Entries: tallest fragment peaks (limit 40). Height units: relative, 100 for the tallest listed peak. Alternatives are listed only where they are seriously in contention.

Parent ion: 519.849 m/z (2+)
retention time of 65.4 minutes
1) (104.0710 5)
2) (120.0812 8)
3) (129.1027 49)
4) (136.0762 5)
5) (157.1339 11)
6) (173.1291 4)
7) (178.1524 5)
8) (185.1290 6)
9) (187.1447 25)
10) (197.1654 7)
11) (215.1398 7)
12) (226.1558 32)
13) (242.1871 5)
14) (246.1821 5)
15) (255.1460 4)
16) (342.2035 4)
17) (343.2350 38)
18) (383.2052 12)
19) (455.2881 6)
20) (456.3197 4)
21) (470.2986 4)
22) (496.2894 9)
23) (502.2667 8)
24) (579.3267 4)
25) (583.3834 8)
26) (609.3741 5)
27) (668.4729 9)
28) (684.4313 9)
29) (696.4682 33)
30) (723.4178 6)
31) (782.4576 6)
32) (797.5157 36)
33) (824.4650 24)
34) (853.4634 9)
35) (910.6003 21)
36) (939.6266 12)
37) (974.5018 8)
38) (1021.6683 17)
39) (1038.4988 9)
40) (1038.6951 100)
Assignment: KIIDLLPKV (99%)
Modified residues: none
Calculated mass: 1037.6849 Da
Matched intensity: 49%
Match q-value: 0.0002
From protein: Inhibitor of nuclear factor kappa-B kinase subunit alpha (CHUK, O15111)
Position in protein: 617-625
Protein's organism: Homo sapiens
Stretches of unproven order: K8-V9
Annotated peaks: 242.19 [b2]; 246.18 [y2]; 342.20 [int(IID)]; 343.24 [y3]; 455.29 [int(IIDL)]; 456.32 [y4]; 470.30 [b4]; 583.38 [b5]; 668.47 [a6]; 684.43 [y6]; 696.47 [b6]; 797.52 [y7]; 910.60 [y8]; 1038.70 [precursor]
Probable second peptide in the scan: TLTNIIHNL (2+), giving 215.14 [b2]; 383.21 [y3]; 496.29 [y4]; 609.37 [y5]; 723.42 [y6]; 824.47 [y7]

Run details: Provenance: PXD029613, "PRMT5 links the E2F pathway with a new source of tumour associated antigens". Derived from Homo sapiens. Conditions of this sample: strain: HCT116; material: colon cancer cells. There was no protease digestion in this experiment. Instrument used: Orbitrap Fusion Lumos.